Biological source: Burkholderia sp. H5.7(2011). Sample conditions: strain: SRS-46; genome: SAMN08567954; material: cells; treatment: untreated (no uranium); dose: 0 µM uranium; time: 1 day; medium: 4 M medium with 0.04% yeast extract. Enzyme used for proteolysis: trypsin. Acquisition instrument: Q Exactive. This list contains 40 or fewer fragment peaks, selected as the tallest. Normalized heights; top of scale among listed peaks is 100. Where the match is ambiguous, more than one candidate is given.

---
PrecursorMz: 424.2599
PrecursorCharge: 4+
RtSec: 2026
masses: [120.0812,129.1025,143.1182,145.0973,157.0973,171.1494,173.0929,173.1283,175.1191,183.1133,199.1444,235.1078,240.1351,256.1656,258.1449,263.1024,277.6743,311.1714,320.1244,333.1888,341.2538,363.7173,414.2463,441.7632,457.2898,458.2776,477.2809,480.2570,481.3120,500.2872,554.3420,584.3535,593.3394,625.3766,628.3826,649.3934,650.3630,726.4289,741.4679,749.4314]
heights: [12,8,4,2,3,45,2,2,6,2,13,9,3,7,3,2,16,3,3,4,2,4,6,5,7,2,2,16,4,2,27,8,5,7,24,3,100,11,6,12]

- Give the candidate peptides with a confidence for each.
  KPVVGFIAGVTAPPGKR (prob. 99%)

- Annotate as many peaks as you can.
  554.34 [y5], 628.38 [b6], 277.67 [y5(2+)], 120.08 [imm. F], 726.43 [y7], 256.17 [int(VVG)], 625.38 [y6], 457.29 [y4], 741.47 [b7], 175.12 [y1], 441.76 [y9(2+)], 481.31 [b5], 363.72 [y7(2+)], 258.14 [int(GVT)], 240.14 [int(GVT-18)], 477.28 [y10(2+)], 500.29 [int(PVVGF)]